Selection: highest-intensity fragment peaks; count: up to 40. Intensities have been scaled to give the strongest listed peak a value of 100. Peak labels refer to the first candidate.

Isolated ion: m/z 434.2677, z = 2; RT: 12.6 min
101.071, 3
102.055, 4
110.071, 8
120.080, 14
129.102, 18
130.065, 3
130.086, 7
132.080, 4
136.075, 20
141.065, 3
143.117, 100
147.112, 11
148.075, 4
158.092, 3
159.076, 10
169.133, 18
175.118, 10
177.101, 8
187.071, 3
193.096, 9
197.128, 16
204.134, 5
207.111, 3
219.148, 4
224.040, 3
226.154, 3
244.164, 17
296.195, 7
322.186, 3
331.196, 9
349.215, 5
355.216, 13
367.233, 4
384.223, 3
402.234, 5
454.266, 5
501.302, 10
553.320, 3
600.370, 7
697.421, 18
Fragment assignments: y1 +K = 147.11, y2 +P = 244.16, y3 +S = 331.20, y4 +A = 402.23, y5 +V = 501.30, y6 +V = 600.37, y7 +P = 697.42, y7²⁺ = 349.22, b3 +(cam)-IPV = 367.23, y1-H2O = 129.10, y1-NH3 = 130.09, y2-H2O = 226.15, y4-H2O = 384.22, a1 = 143.12, AS-H2O internal = 141.07, AS internal = 159.08, PV-CO internal = 169.13, PV internal = 197.13, PVV internal = 296.20, PVVAS internal = 454.27
Assignment: (cam)-IPVVASPK
Chance of being right: 90%
Other possibilities: none close
Mods: carbamidomethylation on the N-terminus
Formula: C40H70N10O11
Monoisotopic mass: 866.5226 Da
Matched intensity: 68%
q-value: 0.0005

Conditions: Proteins were subjected to digestion with trypsin. Recorded with HCD fragmentation (instrument: Q Exactive HF).